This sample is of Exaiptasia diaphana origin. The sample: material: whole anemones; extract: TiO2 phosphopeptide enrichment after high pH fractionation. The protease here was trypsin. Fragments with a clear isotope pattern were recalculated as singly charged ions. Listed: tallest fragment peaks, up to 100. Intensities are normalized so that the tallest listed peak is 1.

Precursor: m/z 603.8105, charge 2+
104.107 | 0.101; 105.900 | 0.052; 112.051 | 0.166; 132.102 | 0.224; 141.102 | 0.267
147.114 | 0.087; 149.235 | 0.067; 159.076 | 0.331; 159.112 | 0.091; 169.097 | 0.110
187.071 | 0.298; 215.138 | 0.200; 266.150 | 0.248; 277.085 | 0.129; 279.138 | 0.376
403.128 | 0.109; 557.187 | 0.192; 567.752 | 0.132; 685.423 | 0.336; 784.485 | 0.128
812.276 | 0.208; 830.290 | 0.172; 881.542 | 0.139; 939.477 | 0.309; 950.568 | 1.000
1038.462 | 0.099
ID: SAS[Phospho]PVSPLQLK (95%)
Modifications: phosphorylation on S3 | Monoisotopic mass: 1205.6057 Da | Explained intensity: 36% | Bond coverage: 5 of 10 | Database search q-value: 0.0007 | Source protein: Rap-GAP domain-containing protein (A0A913XAB6) | Measured neutral mass: 1205.606 Da
Assigned peaks: 147.114 y1+, 159.076 b2+, 685.423 y6+, 784.485 y7+, 881.542 y8+, 950.568 y9-H3PO4+